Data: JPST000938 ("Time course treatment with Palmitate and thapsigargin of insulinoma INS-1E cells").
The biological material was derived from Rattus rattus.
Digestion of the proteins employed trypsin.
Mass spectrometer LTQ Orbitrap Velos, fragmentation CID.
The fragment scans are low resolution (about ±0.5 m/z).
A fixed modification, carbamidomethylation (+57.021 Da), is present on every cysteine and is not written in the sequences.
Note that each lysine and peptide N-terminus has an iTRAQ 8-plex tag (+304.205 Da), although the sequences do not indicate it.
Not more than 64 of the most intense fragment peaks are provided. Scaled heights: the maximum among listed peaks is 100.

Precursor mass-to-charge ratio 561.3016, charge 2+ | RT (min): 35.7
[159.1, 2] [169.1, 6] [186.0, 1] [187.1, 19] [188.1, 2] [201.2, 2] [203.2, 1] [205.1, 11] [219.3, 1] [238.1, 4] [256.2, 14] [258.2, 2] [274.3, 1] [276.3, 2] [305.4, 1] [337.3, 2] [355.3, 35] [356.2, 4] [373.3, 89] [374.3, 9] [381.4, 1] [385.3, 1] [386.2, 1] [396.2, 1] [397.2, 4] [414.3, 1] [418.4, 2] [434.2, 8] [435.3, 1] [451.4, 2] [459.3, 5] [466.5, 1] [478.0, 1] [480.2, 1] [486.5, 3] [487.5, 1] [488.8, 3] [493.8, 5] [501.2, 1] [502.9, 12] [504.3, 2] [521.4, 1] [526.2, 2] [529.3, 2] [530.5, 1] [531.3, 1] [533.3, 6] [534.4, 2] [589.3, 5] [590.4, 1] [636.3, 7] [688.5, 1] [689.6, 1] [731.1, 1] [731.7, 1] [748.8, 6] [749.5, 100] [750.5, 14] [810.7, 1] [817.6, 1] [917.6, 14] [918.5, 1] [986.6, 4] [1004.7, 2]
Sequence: ESDIPASV (confidence 99%)
Mods: only the fixed ones; Theoretical neutral mass: 1120.5919 Da; Error: -2.9 ppm; Bonds covered: 6 of 7; Protein: Protein farnesyltransferase/geranylgeranyltransferase type-1 subunit alpha (Fnta, Q04631); Neutral mass: 1120.589 Da; Order not fixed by the main ion series: S2-D3
Interpreted peaks:
[159.1, 2] [none] [169.1, 6] [none] [186.0, 1] [none] [187.1, 19] [y2-H2O] [188.1, 2] [none] [201.2, 2] [none] [203.2, 1] [none] [205.1, 11] [y2] [219.3, 1] [none] [238.1, 4] [none] [256.2, 14] [none] [258.2, 2] [none] [274.3, 1] [none] [276.3, 2] [y3] [305.4, 1] [none] [337.3, 2] [none] [355.3, 35] [y4-H2O] [356.2, 4] [y4-H2O+i] [373.3, 89] [y4] [374.3, 9] [y4+i] [381.4, 1] [none] [385.3, 1] [none] [386.2, 1] [none] [396.2, 1] [none] [397.2, 4] [none] [414.3, 1] [none] [418.4, 2] [none] [434.2, 8] [b1] [435.3, 1] [b1+i] [451.4, 2] [none] [459.3, 5] [none] [466.5, 1] [none] [478.0, 1] [none] [480.2, 1] [none] [486.5, 3] [y5] [487.5, 1] [none] [488.8, 3] [none] [493.8, 5] [none] [501.2, 1] [none] [502.9, 12] [none] [504.3, 2] [none] [521.4, 1] [none] [526.2, 2] [none] [529.3, 2] [none] [530.5, 1] [none] [531.3, 1] [none] [533.3, 6] [none] [534.4, 2] [none] [589.3, 5] [none] [590.4, 1] [none] [636.3, 7] [b3] [688.5, 1] [none] [689.6, 1] [none] [731.1, 1] [none] [731.7, 1] [none] [748.8, 6] [none] [749.5, 100] [b4] [750.5, 14] [b4+i] [810.7, 1] [none] [817.6, 1] [none] [917.6, 14] [b6] [918.5, 1] [b6+i] [986.6, 4] [b7-H2O] [1004.7, 2] [b7]